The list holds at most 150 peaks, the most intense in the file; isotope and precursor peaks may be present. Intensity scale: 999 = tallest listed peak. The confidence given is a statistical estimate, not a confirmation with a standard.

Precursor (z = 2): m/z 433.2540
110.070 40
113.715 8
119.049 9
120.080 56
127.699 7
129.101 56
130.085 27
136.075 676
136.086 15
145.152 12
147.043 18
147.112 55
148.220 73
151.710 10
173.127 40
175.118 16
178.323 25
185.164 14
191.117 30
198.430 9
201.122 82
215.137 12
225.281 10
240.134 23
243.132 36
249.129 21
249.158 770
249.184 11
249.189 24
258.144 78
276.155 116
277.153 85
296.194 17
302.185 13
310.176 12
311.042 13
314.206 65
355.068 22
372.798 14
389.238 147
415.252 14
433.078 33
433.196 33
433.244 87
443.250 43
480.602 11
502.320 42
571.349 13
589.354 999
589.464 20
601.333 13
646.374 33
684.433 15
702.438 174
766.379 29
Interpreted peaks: y1 +K at 147.112; y2 +E at 276.155; y3 +L at 389.238; y4 +I at 502.320; y5 +S at 589.354; y6 +I at 702.438; b2 +YI at 277.153; y1-H2O at 129.101; y1-NH3 at 130.085; y2-H2O at 258.144; y5-H2O at 571.349; y6-H2O at 684.433; a2 at 249.158; internal IS-CO at 173.127; internal IS at 201.122; internal LE-CO at 215.137; internal LE at 243.132; internal ISI-H2O at 296.194; internal ISI at 314.206; internal SILE at 443.250; Y immonium at 136.075
Suggested sequence: YISILEK
Estimated confidence: 0.99
Modified residues: none
Chemical formula: C41H68N8O12
Calculated mass: 864.4957 Da
Precursor error: -2.6 ppm
Share of listed intensity explained: 82%
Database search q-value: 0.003
Neutral mass: 864.493 Da
Termini: one end was not made by the enzyme
Residues whose order the peaks leave open: none

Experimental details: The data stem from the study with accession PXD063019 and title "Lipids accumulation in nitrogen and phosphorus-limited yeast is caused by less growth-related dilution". Species in the dataset: Yarrowia lipolytica and Rhodotorula toruloides. Conditions of this sample: strain: IFO0880; material: cells; method: label-free data-dependent acquisition, Orbitrap Fusion Lumos. Proteolytic enzyme: trypsin. The method of fragmentation was HCD.